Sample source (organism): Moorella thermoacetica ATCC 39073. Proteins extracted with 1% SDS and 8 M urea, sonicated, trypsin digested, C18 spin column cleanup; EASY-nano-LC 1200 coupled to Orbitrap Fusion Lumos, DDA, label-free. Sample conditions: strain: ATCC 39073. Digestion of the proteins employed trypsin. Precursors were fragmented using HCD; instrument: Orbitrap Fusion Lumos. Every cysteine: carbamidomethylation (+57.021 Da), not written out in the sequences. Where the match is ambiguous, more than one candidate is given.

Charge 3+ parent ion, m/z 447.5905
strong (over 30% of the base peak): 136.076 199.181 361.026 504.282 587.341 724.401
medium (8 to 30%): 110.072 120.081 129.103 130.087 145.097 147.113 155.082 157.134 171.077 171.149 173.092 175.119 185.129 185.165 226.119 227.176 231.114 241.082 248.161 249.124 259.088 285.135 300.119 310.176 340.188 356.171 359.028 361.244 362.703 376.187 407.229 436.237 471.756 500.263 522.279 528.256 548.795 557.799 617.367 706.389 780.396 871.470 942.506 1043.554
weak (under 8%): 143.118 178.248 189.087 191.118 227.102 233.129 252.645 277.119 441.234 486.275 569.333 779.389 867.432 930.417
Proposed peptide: LLATAFHPELTK
Reliability: near certain
Other candidates: -
Modified residues: none
Monoisotopic mass: 1339.7500 Da
Mass error: -0.2 ppm
Share of listed intensity explained: 56%
From protein: Pyridoxal 5'-phosphate synthase subunit PdxT (pdxT, Q2RMI9)
Species: Moorella thermoacetica
Observed mass: 1339.750 Da
Cleavage: one end was not made by the enzyme
Fragment matches: 147.113 = y1 | 248.161 = y2 | 361.244 = y3 | 587.341 = y5 | 724.401 = y6 | 362.703 = y6^2+ | 871.470 = y7 | 436.237 = y7^2+ | 942.506 = y8 | 471.756 = y8^2+ | 1043.554 = y9 | 522.279 = y9^2+ | 557.799 = y10^2+ | 227.176 = b2 | 617.367 = b6 | 129.103 = y1-H2O | 130.087 = y1-NH3 | 569.333 = y5-H2O | 706.389 = y6-H2O | 548.795 = y10-H2O^2+ | 199.181 = a2 | 145.097 = internal-AT-CO | 155.082 = internal-AT-H2O | 157.134 = internal-LA-CO | 173.092 = internal-AT | 185.129 = internal-LA | 227.102 = internal-PE | 285.135 = internal-FH | 340.188 = internal-PEL | 356.171 = internal-AFH | 441.234 = internal-PELT | 110.072 = immonium H | 120.081 = immonium F